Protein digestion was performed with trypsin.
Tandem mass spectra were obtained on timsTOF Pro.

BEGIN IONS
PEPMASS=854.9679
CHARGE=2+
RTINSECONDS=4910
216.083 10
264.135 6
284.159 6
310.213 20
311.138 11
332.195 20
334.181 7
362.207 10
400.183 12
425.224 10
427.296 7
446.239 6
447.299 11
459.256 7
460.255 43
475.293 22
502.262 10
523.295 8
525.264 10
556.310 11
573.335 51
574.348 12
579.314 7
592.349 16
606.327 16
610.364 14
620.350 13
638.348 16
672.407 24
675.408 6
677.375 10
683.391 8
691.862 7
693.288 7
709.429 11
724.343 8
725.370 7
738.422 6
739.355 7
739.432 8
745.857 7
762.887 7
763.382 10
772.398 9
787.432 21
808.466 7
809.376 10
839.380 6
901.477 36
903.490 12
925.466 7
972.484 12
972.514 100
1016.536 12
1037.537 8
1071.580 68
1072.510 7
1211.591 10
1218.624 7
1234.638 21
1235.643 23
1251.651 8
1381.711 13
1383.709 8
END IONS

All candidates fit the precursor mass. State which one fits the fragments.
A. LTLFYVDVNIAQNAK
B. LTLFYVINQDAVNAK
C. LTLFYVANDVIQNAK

Option C.

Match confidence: confident
Fragment ions: 310.213 = b3-H2O; 311.138 = int FY; 332.195 = y3; 362.207 = int TLF; 400.183 = int VAND; 447.299 = a4; 460.255 = y4; 475.293 = b4; 523.295 = int LFYV; 556.310 = y5-NH3; 573.335 = y5; 610.364 = a5; 620.350 = b5-H2O; 638.348 = b5; 672.407 = y6; 787.432 = y7; 808.466 = b7; 901.477 = y8; 972.514 = y9; 1037.537 = b9; 1071.580 = y10; 1234.638 = y11; 1235.643 = y11 13C; 1381.711 = y12